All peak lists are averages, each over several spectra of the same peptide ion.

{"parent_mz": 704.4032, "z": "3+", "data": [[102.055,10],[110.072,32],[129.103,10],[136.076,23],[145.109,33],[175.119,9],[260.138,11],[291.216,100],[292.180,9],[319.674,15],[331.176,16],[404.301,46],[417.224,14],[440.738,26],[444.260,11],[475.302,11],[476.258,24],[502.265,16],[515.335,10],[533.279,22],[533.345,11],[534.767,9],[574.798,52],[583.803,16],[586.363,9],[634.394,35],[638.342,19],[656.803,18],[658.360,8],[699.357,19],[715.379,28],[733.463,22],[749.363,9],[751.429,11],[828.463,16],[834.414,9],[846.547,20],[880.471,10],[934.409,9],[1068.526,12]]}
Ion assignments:
m/z 291.216: y1 +K[iTRAQ4plex]
m/z 404.301: y2 +L
m/z 533.345: y3 +E
m/z 634.394: y4 +T
m/z 733.463: y5 +V
m/z 846.547: y6 +L
m/z 638.342: b4
m/z 319.674: b4 2+
m/z 751.429: b5 +I
m/z 880.471: b6 +E
m/z 440.738: b6 2+
m/z 476.258: b7 2+ +A
m/z 533.279: b8 2+ +N
m/z 583.803: b9 2+ +T
m/z 515.335: y3-H2O
m/z 574.798: b9-H2O 2+
m/z 102.055: immonium E
m/z 110.072: immonium H
m/z 145.109: tag ion
Candidate sequences:
#1 [iTRAQ4plex]-LNHEIEANTVLVTELK[iTRAQ4plex] [confident]
Modifications: an iTRAQ 4-plex tag on the N-terminus and an iTRAQ 4-plex tag on K16
Calculated monoisotopic mass: 2110.1878 Da
Matched intensity: 65%
Residues the ladder does not order: L1-E4

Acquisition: organism=Plasmodium falciparum. Fragmentation | HCD.